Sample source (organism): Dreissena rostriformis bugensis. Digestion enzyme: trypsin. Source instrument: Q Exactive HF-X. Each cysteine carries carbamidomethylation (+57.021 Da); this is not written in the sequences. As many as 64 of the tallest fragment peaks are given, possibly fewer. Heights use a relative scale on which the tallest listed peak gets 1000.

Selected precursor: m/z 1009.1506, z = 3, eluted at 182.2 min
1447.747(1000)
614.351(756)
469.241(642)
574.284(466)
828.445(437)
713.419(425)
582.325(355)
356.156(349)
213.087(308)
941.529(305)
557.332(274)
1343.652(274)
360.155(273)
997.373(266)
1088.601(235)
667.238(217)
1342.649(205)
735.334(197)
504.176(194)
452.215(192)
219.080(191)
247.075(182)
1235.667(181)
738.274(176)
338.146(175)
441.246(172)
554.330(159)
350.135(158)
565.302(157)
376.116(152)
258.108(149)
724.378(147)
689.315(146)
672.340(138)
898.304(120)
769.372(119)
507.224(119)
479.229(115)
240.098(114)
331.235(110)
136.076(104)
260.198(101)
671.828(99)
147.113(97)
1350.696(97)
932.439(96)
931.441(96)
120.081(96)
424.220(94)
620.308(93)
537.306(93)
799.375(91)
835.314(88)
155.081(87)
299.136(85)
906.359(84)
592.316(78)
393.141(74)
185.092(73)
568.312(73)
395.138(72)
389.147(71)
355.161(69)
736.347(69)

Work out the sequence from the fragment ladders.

The precursor ion (m/z 1009.1506, charge 3+) has a neutral mass of 3024.430 Da.

y series, C-terminal residue first, counted from water plus a proton (19.018):
y1 147.113: +128.095 = K
y2 260.198: +113.085 = L/I
y3 331.235: +71.037 = A
y5 557.332: +226.097 = a gap that may be E + P (this step gives no order)
y6 614.351: +57.019 = G
y7 713.419: +99.068 = V
y8 828.445: +115.026 = D
y9 941.529: +113.084 = L/I
y10 1088.601: +147.072 = F
y11 1235.667: +147.066 = F
y12 1350.696: +115.029 = D
y13 1447.747: +97.051 = P
From the last y ion up to MH+: 1577.69 = an unresolved gap

b series | from N-terminus | start H+ (1.007):
b2 247.075: +246.068 = a gap that may be D + M (this step gives no order)
b3 376.116: +129.041 = E
b4 504.176: +128.060 = Q
b5 667.238: +163.062 = Y
b6 738.274: +71.036 = A
b7 898.304: +160.030 = C(+57.02)
b8 997.373: +99.069 = V

Joining the ladders at b 997.373 and y 1447.747: 581.32 = an unresolved gap

Reading, N- to C-terminus: [gap 246.068]EQYACV[gap 581.32]PDFFLDVG[gap 226.097]ALK (unresolved stretches are given as masses). Read L as L or I.

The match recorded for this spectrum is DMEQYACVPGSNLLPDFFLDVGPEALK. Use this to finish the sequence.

246.068 = DM (calculated 246.067)
581.32 = PGSNLL (calculated 581.317)
226.097 = PE (calculated 226.095)
Peptide mass: 3024.425 Da (calculated).

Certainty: high
Assigned peaks: {"immonium F": 120.081, "immonium Y": 136.076, "y1": 147.113, "internal-PG": 155.081, "internal-PD-CO": 185.092, "internal-PD": 213.087, "a2": 219.080, "internal-EQ-H2O": 240.098, "b2": 247.075, "internal-EQ": 258.108, "y2": 260.198, "y3": 331.235, "internal-GPEA": 355.161, "internal-PGSN": 356.156, "internal-PDF": 360.155, "b3": 376.116, "internal-MEQ": 389.147, "internal-YAC": 395.138, "internal-PGSNL": 469.241, "b4": 504.176, "internal-PDFF": 507.224, "y5": 557.332, "internal-PGSNLL": 582.325, "y6": 614.351, "internal-PDFFL": 620.308, "b5": 667.238, "y7": 713.419, "y13 2+": 724.378, "internal-PDFFLD": 735.334, "b6": 738.274, "y8": 828.445, "b7": 898.304, "y9": 941.529, "b8": 997.373, "y10": 1088.601, "y11": 1235.667, "y12": 1350.696, "y13": 1447.747}
Probably co-isolated: YADVLFDVLFAGGQLAPGGSILEDPDQSK, 3+, precursor 1008.17. Ions: b3 350.135, y5 574.284, y6 689.315, y8 931.441, y13 1342.649